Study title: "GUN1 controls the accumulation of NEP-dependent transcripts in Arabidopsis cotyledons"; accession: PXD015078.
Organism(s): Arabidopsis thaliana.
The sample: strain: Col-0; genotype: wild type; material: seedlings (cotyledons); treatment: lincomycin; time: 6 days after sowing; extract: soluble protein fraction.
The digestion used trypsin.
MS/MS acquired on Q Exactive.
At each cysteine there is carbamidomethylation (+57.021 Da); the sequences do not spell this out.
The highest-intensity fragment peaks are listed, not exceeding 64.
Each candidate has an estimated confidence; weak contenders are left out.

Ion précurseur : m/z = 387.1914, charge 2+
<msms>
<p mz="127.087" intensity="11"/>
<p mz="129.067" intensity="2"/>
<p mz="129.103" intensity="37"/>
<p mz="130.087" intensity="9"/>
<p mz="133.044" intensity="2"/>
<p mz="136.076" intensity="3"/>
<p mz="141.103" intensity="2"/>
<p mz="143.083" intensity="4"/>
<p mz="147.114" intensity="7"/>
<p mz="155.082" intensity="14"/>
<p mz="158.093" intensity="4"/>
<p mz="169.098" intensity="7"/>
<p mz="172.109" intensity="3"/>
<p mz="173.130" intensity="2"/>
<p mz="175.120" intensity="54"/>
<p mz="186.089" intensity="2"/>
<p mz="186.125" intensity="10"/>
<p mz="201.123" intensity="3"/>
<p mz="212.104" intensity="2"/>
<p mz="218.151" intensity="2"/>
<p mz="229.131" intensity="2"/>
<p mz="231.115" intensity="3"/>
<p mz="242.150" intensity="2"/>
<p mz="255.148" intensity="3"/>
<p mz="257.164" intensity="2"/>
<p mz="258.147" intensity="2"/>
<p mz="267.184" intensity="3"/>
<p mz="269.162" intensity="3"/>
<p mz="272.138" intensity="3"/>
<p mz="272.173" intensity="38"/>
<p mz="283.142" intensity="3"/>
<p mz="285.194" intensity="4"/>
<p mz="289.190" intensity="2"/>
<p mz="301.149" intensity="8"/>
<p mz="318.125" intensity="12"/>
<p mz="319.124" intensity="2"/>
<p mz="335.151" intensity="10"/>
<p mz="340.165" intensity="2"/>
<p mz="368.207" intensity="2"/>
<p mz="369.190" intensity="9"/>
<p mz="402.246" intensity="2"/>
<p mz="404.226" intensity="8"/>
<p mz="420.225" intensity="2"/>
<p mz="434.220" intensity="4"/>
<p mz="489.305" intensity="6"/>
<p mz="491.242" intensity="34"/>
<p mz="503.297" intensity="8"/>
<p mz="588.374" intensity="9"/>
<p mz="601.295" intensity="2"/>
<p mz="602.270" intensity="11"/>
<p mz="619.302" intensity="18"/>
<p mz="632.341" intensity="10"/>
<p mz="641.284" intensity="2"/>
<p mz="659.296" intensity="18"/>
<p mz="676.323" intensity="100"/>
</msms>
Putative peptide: PGQGVCR
Probability: 99%
Alternatives: n/a
PTMs: only the fixed ones
Precursor error: +4.2 ppm
Bonds covered: 6 of 6
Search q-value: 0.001
Order taken from the database: none
Identified fragments: {"y6": 676.323, "y1": 175.120, "y4": 491.242, "y5": 619.302, "y6-NH3": 659.296, "b2": 155.082, "y2-NH3": 318.125, "a2": 127.087, "y5-NH3": 602.270, "y2": 335.151, "y3": 434.220, "y1-NH3": 158.093, "b3": 283.142, "a3": 255.148, "immonium C(cam)": 133.044, "internal GQ": 186.089, "b4": 340.165}